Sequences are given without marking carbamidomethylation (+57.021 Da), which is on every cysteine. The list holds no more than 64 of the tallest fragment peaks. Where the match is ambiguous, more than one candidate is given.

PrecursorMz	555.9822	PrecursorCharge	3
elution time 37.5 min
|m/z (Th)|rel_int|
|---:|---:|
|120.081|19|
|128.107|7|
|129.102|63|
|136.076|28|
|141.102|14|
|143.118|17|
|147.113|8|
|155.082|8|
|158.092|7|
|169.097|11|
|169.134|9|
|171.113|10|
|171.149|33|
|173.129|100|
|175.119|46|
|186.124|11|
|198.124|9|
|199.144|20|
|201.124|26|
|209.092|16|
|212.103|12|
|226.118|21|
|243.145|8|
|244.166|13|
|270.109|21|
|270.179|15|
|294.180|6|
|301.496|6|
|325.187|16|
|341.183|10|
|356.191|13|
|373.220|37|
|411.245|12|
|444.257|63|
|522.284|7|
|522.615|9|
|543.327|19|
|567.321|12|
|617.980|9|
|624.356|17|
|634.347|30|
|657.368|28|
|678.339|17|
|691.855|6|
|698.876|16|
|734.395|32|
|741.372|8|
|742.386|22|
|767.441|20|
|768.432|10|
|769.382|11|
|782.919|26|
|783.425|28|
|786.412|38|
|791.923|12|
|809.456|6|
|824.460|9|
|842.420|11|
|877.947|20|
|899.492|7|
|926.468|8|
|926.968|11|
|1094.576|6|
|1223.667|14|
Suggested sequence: TVNKPNLLENVAPTR
Chance of being right: 99%
Elemental formula: C72H124N22O23; Error: +2.3 ppm; Bonds covered: 9 of 14; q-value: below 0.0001; Protein match: Pantothenate kinase (coaA, A0ABY6IAI3); Location: 294-308; Taxon: Streptomyces peucetius; Neutral mass: 1664.925 Da; Stretches of unproven order: T1-V2, N3-K4, P5-L7, P13-T14
Annotated peaks: {"158.092": "y1-NH3", "173.129": "a2", "175.119": "y1", "201.124": "b2", "325.187": "int(PNL)", "356.191": "y3-NH3", "373.220": "y3", "444.257": "y4", "543.327": "y5", "657.368": "y6", "767.441": "b7", "769.382": "y7-NH3", "786.412": "y7", "899.492": "y8", "1223.667": "y11"}

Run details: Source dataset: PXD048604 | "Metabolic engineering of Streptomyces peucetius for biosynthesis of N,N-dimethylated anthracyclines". Organism of origin: Streptomyces peucetius subsp. caesius. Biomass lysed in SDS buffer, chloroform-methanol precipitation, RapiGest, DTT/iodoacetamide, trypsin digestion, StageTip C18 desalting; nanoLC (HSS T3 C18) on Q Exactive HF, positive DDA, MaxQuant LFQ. The digesting enzyme was trypsin. Setup: Q Exactive HF, HCD.